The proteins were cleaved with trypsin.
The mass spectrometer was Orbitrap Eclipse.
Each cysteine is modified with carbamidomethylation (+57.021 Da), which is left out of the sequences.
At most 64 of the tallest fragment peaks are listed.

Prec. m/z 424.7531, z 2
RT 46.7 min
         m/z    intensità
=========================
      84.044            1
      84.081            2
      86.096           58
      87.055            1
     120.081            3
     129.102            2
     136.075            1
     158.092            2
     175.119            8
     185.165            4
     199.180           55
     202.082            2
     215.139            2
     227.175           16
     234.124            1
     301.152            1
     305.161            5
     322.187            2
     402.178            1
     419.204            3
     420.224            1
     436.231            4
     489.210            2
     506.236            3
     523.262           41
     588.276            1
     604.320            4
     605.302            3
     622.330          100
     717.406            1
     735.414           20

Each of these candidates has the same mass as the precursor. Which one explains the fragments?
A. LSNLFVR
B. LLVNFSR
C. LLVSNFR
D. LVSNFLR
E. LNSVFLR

Option C. Series b and y, matched ions: 2 for A, 5 for B, 7 for C, 2 for D and 2 for E.

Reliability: 99%
Peaks accounted for: 86.096 imm(L/I); 87.055 imm(N); 120.081 imm(F); 158.092 y1-NH3; 175.119 y1; 199.180 a2; 202.082 SN internal; 227.175 b2; 301.152 VSN internal; 305.161 y2-NH3; 322.187 y2; 419.204 y3-NH3; 436.231 y3; 506.236 y4-NH3; 523.262 y4; 604.320 y5-H2O; 605.302 y5-NH3; 622.330 y5; 717.406 y6-H2O; 735.414 y6